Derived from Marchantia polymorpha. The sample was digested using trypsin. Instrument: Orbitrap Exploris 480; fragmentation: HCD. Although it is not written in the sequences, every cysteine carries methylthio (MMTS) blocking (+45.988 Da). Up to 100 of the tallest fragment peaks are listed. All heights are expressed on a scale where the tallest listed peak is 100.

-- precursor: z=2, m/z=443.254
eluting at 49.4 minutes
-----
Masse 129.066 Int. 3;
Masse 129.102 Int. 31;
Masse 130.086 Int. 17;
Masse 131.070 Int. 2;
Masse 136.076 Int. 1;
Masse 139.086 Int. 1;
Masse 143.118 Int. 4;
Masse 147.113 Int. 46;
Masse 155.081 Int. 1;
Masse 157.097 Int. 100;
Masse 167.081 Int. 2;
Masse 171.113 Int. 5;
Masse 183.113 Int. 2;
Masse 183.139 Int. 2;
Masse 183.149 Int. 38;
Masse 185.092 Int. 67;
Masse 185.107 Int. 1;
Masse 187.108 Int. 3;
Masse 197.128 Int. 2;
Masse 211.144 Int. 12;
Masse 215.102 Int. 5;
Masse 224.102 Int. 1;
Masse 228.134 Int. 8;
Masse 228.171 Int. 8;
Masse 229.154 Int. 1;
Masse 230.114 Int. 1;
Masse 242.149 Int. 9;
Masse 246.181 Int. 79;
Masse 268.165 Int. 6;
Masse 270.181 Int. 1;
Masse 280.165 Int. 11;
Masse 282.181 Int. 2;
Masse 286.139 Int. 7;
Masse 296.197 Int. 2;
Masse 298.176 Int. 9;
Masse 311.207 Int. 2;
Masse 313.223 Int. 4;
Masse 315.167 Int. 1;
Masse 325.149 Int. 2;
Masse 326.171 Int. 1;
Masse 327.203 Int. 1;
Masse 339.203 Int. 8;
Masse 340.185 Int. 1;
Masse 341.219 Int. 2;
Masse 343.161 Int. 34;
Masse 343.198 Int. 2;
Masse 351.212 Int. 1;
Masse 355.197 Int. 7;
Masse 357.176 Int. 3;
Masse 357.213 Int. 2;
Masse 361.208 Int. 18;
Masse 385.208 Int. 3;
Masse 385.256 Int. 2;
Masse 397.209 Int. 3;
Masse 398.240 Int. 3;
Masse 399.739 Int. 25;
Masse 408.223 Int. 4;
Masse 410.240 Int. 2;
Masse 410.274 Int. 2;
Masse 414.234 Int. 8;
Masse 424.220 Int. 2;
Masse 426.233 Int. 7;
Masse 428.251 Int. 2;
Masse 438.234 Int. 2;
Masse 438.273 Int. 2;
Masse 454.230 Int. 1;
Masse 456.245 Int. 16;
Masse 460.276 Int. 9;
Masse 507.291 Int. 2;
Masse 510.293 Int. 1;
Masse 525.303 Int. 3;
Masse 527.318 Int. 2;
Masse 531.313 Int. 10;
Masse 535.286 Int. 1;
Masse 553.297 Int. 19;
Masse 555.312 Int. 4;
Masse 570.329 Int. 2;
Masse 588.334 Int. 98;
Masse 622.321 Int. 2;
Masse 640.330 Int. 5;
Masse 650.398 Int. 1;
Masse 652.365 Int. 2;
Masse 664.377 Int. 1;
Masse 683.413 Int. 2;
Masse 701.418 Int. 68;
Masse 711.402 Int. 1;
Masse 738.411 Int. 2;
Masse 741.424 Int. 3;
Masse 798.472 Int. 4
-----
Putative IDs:
  SPLGAVDVK (99%)
Calculated monoisotopic mass: 884.4967 Da
Intensity explained: 90%
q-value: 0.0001
Neutral mass: 884.493 Da
Stretches of unproven order: none
Explained peaks: 129.066 int. GA, 129.102 y1-H2O+, 130.086 y1-NH3+, 143.118 int. LG-CO, 147.113 y1+, 157.097 a2+, 167.081 b2-H2O+, 171.113 int. LG, 183.149 int. PL-CO, 185.092 b2+, 187.108 int. VD-CO, 211.144 int. PL, 215.102 int. VD, 228.134 int. GAV, 228.171 y2-H2O+, 229.154 y2-NH3+, 242.149 int. LGA, 246.181 y2+, 268.165 int. PLG, 270.181 a3+, 280.165 b3-H2O+, 286.139 int. AVD, 298.176 b3+, 327.203 a4+, 339.203 int. PLGA, 341.219 int. LGAV, 343.161 int. GAVD, 343.198 y3-H2O+, 351.212 y7++, 355.197 b4+, 361.208 y3+, 385.208 int. AVDV, 398.240 a5+, 399.739 y8++, 408.223 b5-H2O+, 426.233 b5+, 438.273 int. PLGAV, 460.276 y4+, 507.291 b6-H2O+, 525.303 b6+, 531.313 y5+, 553.297 int. PLGAVD, 570.329 y6-H2O+, 588.334 y6+, 622.321 b7-H2O+, 640.330 b7+, 683.413 y7-H2O+, 701.418 y7+, 798.472 y8+